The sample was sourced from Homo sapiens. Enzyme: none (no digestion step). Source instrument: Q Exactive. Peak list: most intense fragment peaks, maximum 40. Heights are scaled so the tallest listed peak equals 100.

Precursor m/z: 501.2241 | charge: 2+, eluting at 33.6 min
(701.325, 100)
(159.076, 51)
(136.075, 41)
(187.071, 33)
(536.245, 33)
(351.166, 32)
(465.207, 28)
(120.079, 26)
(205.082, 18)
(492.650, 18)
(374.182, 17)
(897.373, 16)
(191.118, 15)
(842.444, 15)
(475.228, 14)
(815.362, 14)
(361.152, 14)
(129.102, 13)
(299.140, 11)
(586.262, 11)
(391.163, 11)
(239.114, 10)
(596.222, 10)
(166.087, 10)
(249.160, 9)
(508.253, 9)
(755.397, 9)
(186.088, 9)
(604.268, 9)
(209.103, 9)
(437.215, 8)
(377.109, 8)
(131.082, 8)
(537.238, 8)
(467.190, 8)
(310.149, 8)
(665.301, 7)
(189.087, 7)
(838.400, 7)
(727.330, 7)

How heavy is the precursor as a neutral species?
The m/z less the proton mass (1.00728), all multiplied by 2, is 1000.434 Da.

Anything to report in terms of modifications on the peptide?
No, there is none to report.

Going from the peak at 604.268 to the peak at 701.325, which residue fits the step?
Observed 97.057, residue mass 97.053, matched to proline (P).

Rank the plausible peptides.
DANPETHAF
Chance of being right: 0.99
Runners-up: n/a

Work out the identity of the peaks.
y6: 701.33
a2: 159.08
b2: 187.07
internal PETHA: 536.25
y6(2+): 351.17
internal PETH: 465.21
Imm-F: 120.08
y3: 374.18
y4: 475.23
y7: 815.36
y5-H2O: 586.26
internal TH: 239.11
y1: 166.09
internal AN: 186.09
y5: 604.27
internal HA: 209.10
internal THA: 310.15

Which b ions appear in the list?
b2.